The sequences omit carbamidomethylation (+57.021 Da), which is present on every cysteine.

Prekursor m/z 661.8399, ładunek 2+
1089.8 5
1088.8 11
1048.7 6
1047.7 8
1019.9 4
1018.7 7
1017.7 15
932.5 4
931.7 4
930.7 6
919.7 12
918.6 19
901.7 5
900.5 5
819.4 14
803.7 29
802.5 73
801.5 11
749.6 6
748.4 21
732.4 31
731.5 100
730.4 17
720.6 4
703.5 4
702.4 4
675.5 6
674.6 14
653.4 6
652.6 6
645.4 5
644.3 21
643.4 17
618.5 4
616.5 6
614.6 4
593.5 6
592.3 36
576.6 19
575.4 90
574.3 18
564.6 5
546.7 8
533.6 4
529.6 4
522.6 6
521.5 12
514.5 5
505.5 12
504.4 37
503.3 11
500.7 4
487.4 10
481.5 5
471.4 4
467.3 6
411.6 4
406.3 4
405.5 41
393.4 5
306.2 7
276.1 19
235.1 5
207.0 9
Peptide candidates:
#1 AYASQAGVAVETR (near certain, 99%)
Share of listed intensity explained: 83%; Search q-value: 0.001; Order taken from the database: A1-Y2, T12-R13
Assignments:
- a2, 207.0
- b2, 235.1
- y2, 276.1
- b3, 306.2
- b4, 393.4
- y3, 405.5
- y3 M+1, 406.3
- y4-NH3, 487.4
- b5-H2O, 503.3
- y4, 504.4
- y4 M+1, 505.5
- b5, 521.5
- b6-H2O, 574.3
- y5, 575.4
- y5 M+1, 576.6
- b6, 592.3
- b6 M+1, 593.5
- y6, 674.6
- y6 M+1, 675.5
- b8-H2O, 730.4
- y7, 731.5
- y7 M+1, 732.4
- b8, 748.4
- b9-H2O, 801.5
- y8, 802.5
- y8 M+1, 803.7
- b9, 819.4
- b10-H2O, 900.5
- b10, 918.6
- b10 M+1, 919.7
- y9, 930.7
- y9 M+1, 931.7
- y10, 1017.7
- y10 M+1, 1018.7
- b11, 1047.7
- b11 M+1, 1048.7
- y11, 1088.8
- y11 M+1, 1089.8

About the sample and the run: Derived from Streptomyces lividans TK24. Conditions of this sample: strain: TK24; material: culture supernatant (secretome); medium: minimal medium; time: late-log exponential phase; method: in-solution digestion. The digesting enzyme was trypsin. Dissociation method: CID. Fragments were measured at unit resolution, so match them within 0.5 m/z.